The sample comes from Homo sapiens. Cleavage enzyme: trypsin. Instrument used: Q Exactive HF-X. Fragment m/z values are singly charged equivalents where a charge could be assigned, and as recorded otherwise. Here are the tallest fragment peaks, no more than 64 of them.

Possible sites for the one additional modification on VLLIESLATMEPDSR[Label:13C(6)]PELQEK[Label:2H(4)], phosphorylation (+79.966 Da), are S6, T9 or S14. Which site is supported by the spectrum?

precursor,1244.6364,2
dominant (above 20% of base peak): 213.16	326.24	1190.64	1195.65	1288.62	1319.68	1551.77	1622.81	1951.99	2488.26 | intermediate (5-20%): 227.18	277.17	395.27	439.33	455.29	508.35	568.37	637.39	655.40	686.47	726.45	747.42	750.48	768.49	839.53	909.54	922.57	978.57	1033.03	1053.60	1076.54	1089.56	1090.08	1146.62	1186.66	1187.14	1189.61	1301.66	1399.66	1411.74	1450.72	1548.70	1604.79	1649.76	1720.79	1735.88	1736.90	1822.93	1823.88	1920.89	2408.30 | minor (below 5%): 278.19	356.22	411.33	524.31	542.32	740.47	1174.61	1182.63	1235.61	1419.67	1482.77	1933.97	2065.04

The evidence from y(8) at 1076.54, y(10) at 1288.62 and y(12) at 1548.70 fits S14 and not T9. The signal assigned to y(10) at 1288.62, y(13) at 1649.76 and y(14) at 1720.79 is compatible with S14 and not with S6. The site is S14: VLLIESLATMEPDS[Phospho]R[Label:13C(6)]PELQEK[Label:2H(4)].

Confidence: firm, 99%
Peak assignments: 747.42 [y(6)]; 909.54 [y(7) +R[Label:13C(6)]]; 1076.54 [y(8) +S[Phospho]]; 1288.62 [y(10) +PD]; 1548.70 [y(12) +ME]; 1649.76 [y(13) +T]; 1720.79 [y(14) +A]; 1920.89 [y(16) +SL]; 213.16 [b(2) +VL]; 326.24 [b(3) +L]; 439.33 [b(4) +I]; 568.37 [b(5) +E]; 655.40 [b(6) +S]; 768.49 [b(7) +L]; 839.53 [b(8) +A]; 978.57 [y(8)-H3PO4]; 1190.64 [y(10)-H3PO4]; 1319.68 [y(11)-H3PO4]; 1399.66 [y(11)-H2O]; 1450.72 [y(12)-H3PO4]; 1551.77 [y(13)-H3PO4]; 1622.81 [y(14)-H3PO4]; 1735.88 [y(15)-H3PO4]; 1822.93 [y(16)-H3PO4]; 1951.99 [y(17)-H3PO4]; 2065.04 [y(18)-H3PO4]; 1033.03 [y(18)-H3PO4(2+)]; 1089.56 [y(19)-H3PO4(2+)]; 637.39 [b(6)-H2O]; 750.48 [b(7)-H2O]; 922.57 [b(9)-H2O]; 1053.60 [b(10)-H2O]; 1182.63 [b(11)-H2O]; 411.33 [a(4)]; 1195.65 [precursor-H3PO4(2+)]; 2488.26 [precursor]; 227.18 [internal LL]; 356.22 [internal LIE]